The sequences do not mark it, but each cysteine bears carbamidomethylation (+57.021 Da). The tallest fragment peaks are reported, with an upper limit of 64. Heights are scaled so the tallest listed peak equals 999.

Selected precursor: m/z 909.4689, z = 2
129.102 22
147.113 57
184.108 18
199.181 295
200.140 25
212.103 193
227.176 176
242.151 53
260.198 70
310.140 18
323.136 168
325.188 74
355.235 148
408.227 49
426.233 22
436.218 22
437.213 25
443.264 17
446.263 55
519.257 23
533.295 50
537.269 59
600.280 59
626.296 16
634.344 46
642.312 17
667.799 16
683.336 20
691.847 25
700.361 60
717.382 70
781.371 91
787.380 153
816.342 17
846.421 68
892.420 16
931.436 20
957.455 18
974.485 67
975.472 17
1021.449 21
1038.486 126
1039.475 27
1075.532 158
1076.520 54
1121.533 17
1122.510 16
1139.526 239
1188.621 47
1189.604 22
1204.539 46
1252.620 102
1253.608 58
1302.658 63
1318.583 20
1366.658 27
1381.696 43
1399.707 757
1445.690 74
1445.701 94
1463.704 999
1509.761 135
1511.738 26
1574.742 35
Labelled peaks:
mz,ion
129.102,y1-H2O
147.113,y1
184.108,internal PN-CO
199.181,a2
212.103,internal PN
227.176,b2
242.151,internal LQ
260.198,y2
325.188,internal PNL
355.235,b3
446.263,y4
533.295,y5
634.344,y6
683.336,internal PNLTQE
717.382,y7-CH4SO
781.371,y7
787.380,y14-H2O++
846.421,y8-CH4SO
892.420,y8-H2O
974.485,y9-CH4SO
1021.449,y9-NH3
1038.486,y9
1075.532,y10-CH4SO
1122.510,y10-NH3
1139.526,y10
1188.621,y11-CH4SO
1252.620,y11
1302.658,y12-CH4SO
1366.658,y12
1399.707,y13-CH4SO
1445.690,y13-H2O
1463.704,y13
1574.742,y14-NH3
Rank 1: LLQPNLTQEM(ox)TSGELK
Probability correct: 60%
Alternative assignments: ILQPNLTQEM(ox)TSGELK, probability 35%
Mass alone cannot separate the I and L versions.
Observed mass: 1816.923 Da

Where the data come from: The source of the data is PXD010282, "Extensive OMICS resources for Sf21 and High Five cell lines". The study covers Spodoptera frugiperda and Trichoplusia ni. Recorded for this sample: strain: High Five; material: cells; extract: tryptic peptides, high pH reversed-phase prefractionated; method: MaxQuant Andromeda peak list, HCD FTMS. The protease used was trypsin. Peaks come from MaxQuant's processed lists, in which most multiply charged fragments are given as 1+.